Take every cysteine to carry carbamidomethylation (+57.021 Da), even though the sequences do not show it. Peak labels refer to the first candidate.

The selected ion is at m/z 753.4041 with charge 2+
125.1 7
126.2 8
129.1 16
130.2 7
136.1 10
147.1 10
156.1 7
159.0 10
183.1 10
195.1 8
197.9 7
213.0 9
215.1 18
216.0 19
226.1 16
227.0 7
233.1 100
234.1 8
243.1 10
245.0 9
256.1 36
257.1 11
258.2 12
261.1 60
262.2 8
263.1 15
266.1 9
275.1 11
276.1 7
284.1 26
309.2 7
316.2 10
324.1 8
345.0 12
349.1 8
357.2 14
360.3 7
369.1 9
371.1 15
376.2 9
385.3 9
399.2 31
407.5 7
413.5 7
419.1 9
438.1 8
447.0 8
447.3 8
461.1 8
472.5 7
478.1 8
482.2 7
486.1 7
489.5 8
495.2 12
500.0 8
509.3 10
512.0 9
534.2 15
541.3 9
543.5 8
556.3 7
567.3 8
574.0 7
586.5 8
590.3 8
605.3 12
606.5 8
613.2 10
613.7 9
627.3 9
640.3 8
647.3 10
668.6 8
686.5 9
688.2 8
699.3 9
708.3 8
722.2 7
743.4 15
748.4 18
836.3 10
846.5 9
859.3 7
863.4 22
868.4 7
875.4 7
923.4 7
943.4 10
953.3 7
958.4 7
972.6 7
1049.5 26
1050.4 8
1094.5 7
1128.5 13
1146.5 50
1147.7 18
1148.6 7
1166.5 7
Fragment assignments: 147.1 [y1]; 275.1 [y2]; 376.2 [y3]; 447.3 [y4]; 534.2 [y5]; 647.3 [y6]; 748.4 [y7]; 863.4 [y8]; 1049.5 [y9]; 1146.5 [y10]; 261.1 [b2]; 360.3 [b3]; 859.3 [b7]; 972.6 [b8]; 129.1 [y1-H2O]; 1128.5 [y10-H2O]; 243.1 [b2-H2O]; 233.1 [a2]; 159.0 [imm. W]; 1050.4 [y9 M+1]; 1147.7 [y10 M+1]
Match: FIVPWDTLSATQK
Match confidence: 0.99
PTMs: none | Theoretical neutral mass: 1504.7926 Da | Cleavages seen: 11 of 12 | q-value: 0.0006 | Neutral mass: 1504.794 Da | Residues whose order the peaks leave open: F1-I2

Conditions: The proteins underwent trypsin digestion. Fragmentation mode: HCD. Expect fragment mass errors of up to 0.5 m/z.